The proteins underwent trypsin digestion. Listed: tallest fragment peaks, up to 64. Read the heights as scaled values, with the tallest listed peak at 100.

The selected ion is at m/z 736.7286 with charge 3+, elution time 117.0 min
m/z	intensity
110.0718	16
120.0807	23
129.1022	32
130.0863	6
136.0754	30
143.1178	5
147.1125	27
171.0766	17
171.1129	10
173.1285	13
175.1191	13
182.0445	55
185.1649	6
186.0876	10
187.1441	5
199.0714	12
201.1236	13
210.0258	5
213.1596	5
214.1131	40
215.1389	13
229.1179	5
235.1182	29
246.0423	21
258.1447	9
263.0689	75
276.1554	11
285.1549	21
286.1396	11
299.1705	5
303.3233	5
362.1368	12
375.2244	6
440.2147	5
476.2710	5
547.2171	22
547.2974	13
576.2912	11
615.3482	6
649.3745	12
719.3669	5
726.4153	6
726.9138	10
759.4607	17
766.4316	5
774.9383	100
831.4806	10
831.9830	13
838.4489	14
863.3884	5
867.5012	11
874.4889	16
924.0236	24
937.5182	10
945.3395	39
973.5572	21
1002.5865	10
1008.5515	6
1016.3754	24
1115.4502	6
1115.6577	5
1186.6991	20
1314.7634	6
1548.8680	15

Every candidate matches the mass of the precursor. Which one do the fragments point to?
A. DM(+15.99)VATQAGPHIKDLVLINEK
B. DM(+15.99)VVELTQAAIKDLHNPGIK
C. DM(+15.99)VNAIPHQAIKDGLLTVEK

C
b and y ions with a match: 6 for A, 6 for B and 19 for C.

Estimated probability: 99%
Peak assignments: 110.0718 (immonium H) | 129.1022 (y1-H2O) | 130.0863 (y1-NH3) | 143.1178 (int GL-CO) | 147.1125 (y1) | 171.1129 (int GL) | 173.1285 (int TV-CO) | 186.0876 (int NA) | 187.1441 (int LT-CO) | 199.0714 (b2-CH4SO) | 201.1236 (int TV) | 215.1389 (int LT) | 229.1179 (int VE) | 235.1182 (int PH) | 258.1447 (y2-H2O) | 263.0689 (b2) | 276.1554 (y2) | 285.1549 (int VNA) | 286.1396 (int DGL) | 299.1705 (int NAI) | 362.1368 (b3) | 375.2244 (y3) | 476.2710 (y4) | 547.2171 (b5) | 547.2974 (int PHQAI) | 649.3745 (y12-NH3++) | 726.4153 (y13++) | 726.9138 (y13++ isotope) | 759.4607 (y7) | 766.4316 (y14-NH3++) | 774.9383 (y14++) | 831.4806 (y15++) | 831.9830 (y15++ isotope) | 874.4889 (y8) | 924.0236 (y17++) | 973.5572 (y18++) | 1002.5865 (y9) | 1115.6577 (y10) | 1186.6991 (y11) | 1314.7634 (y12) | 1548.8680 (y14)